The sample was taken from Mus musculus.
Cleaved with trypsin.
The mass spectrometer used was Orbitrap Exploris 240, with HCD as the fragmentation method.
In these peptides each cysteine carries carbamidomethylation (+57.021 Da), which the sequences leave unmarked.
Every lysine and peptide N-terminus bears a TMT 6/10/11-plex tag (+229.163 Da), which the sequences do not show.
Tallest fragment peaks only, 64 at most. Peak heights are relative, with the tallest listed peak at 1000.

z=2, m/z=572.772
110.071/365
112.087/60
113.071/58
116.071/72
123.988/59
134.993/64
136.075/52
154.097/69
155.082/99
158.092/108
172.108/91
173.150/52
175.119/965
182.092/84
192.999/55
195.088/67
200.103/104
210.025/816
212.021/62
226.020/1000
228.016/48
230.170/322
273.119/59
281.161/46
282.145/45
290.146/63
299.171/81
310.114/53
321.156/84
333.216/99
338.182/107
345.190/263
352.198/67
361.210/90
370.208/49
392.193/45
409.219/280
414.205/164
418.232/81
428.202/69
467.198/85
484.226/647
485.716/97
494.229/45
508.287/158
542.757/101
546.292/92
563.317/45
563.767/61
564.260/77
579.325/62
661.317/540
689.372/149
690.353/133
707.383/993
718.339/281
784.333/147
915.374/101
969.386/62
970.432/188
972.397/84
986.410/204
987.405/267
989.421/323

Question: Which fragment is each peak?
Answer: y_1 +R = 175.119; y_2 +D = 290.146; y_4 +GH = 484.226; y_7 +GQD = 784.333; b_1 +M = 361.210; b_2 +G = 418.232; b_3 +Q = 546.292; b_4 +D = 661.317; b_5 +G = 718.339; b_6 2+ +H = 428.202; b_7 +D = 970.432; b_7 2+ = 485.716; y_1-NH3 = 158.092; y_2-NH3 = 273.119; y_4-NH3 = 467.198; a_1 = 333.216; prec-H2O 2+ = 563.767; prec-NH3 2+ = 564.260; internal DGH = 310.114; Imm-H = 110.071; Imm-R-NH3 = 112.087; cleaved tag = 230.170

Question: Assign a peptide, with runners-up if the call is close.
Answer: MGQDGHDR, probability 0.99

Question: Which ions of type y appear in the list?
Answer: y1, y2, y4 and y7.

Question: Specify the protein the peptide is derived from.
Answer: Methylmalonyl-CoA mutase, mitochondrial (Mmut, P16332), residues 620 to 627.